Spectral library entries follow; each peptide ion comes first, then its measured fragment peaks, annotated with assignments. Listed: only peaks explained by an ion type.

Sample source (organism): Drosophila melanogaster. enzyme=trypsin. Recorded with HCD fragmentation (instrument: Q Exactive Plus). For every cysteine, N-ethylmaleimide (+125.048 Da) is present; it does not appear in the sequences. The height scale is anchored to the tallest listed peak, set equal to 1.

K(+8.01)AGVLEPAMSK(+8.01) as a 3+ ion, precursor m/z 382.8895
86.097/1.000 <imm L/I>
102.056/0.842 <imm E>
541.290/0.659 <y5>
271.149/0.601 <y5 2+>
477.328/0.529 <b5>
84.045/0.452 <imm E-H2O>
364.244/0.450 <b4>
169.097/0.249 <internal PA>
242.159/0.242 <y2>
137.117/0.219 <y1-H2O>
444.237/0.210 <y4>
373.200/0.207 <y3>
155.127/0.155 <y1>
449.333/0.151 <a5>
652.322/0.113 <y6-H2O>
606.372/0.094 <b6>
300.137/0.072 <internal PAM>
141.102/0.071 <internal PA-CO>
228.134/0.070 <internal AGV>
224.148/0.063 <y2-H2O>
336.248/0.062 <a4>
387.170/0.058 <internal PAMS>
215.139/0.058 <internal LE-CO>
243.134/0.056 <internal LE>
341.218/0.052 <internal AGVL>
104.053/0.036 <imm M>
578.374/0.034 <a6>
588.361/0.032 <b6-H2O>
How sure: 99%

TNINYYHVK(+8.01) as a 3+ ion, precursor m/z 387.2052
86.097/1.000 <imm L/I>
136.076/0.438 <imm Y>
831.424/0.288 <y6>
216.098/0.265 <b2>
155.127/0.225 <y1>
717.382/0.217 <y5>
110.072/0.214 <imm H>
137.117/0.185 <y1-H2O>
554.318/0.169 <y4>
391.255/0.167 <y3>
87.056/0.117 <imm N>
254.196/0.099 <y2>
521.266/0.093 <y8-NH3 2+>
359.195/0.084 <y5 2+>
464.194/0.075 <internal YYH>
198.087/0.068 <b2-H2O>
407.703/0.068 <y6-NH3 2+>
814.399/0.065 <y6-NH3>
578.237/0.058 <internal NYYH>
How sure: 99%

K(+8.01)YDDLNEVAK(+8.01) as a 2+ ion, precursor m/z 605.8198
137.117/1.000 <y1-H2O>
1074.521/0.430 <y9>
911.457/0.341 <y8>
596.807/0.315 <precursor-H2O 2+>
155.127/0.244 <y1>
226.164/0.225 <y2>
886.404/0.108 <b7>
796.430/0.099 <y7>
681.403/0.096 <y6>
985.474/0.093 <b8>
1056.509/0.090 <b9>
208.154/0.076 <y2-H2O>
325.233/0.069 <y3>
86.097/0.069 <imm L/I>
102.056/0.059 <imm E>
300.180/0.053 <b2>
415.208/0.053 <b3>
530.234/0.047 <b4>
136.076/0.040 <imm Y>
443.705/0.038 <b7 2+>
84.045/0.033 <imm E-H2O>
568.319/0.032 <y5>
757.355/0.027 <b6>
643.318/0.025 <b5>
454.276/0.024 <y4>
How sure: 99%

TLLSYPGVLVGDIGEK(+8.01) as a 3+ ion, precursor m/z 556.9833
626.324/1.000 <y6>
725.392/0.709 <y7>
187.144/0.632 <a2>
838.476/0.398 <y8>
454.275/0.328 <y4>
215.139/0.313 <b2>
136.076/0.274 <imm Y>
185.165/0.242 <internal VL-CO>
341.191/0.184 <y3>
546.313/0.157 <y11 2+>
732.393/0.152 <b7>
560.307/0.122 <b5-H2O>
213.160/0.116 <internal VL>
1091.620/0.112 <y11>
831.462/0.106 <b8>
813.451/0.097 <b8-H2O>
199.181/0.096 <internal LL-CO>
254.150/0.090 <internal PGV>
578.319/0.086 <b5>
155.082/0.076 <internal PG>
137.117/0.071 <y1-H2O>
714.384/0.070 <b7-H2O>
155.127/0.065 <y1>
367.234/0.065 <internal PGVL>
994.569/0.060 <y10>
397.245/0.058 <b4-H2O>
569.307/0.057 <y5>
201.124/0.057 <internal LS>
227.175/0.055 <internal LL>
627.846/0.050 <y12 2+>
363.200/0.045 <y7 2+>
284.171/0.041 <y2>
328.223/0.039 <b3>
926.534/0.038 <b9-H2O>
415.256/0.035 <b4>
How sure: 99%

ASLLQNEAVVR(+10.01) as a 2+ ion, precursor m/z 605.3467
86.097/1.000 <imm L/I>
825.445/0.859 <y7>
254.150/0.669 <b3-H2O>
697.387/0.587 <y6>
272.161/0.499 <b3>
938.530/0.403 <y8>
454.302/0.172 <y4>
185.127/0.171 <y1>
808.421/0.161 <y7-NH3>
583.344/0.144 <y5>
469.769/0.124 <y8 2+>
385.245/0.121 <b4>
284.196/0.120 <y2>
227.176/0.102 <internal LL>
199.181/0.100 <internal LL-CO>
242.150/0.099 <internal LQ>
357.250/0.098 <a4>
413.227/0.091 <y7 2+>
101.072/0.091 <imm Q>
807.434/0.076 <y7-H2O>
159.077/0.075 <b2>
383.264/0.074 <y3>
244.166/0.060 <a3>
201.124/0.059 <internal SL>
404.222/0.059 <y7-H2O 2+>
1051.616/0.053 <y9>
461.255/0.049 <y8-NH3 2+>
679.382/0.044 <y6-H2O>
84.045/0.043 <imm E-H2O>
131.082/0.037 <a2>
How sure: 99%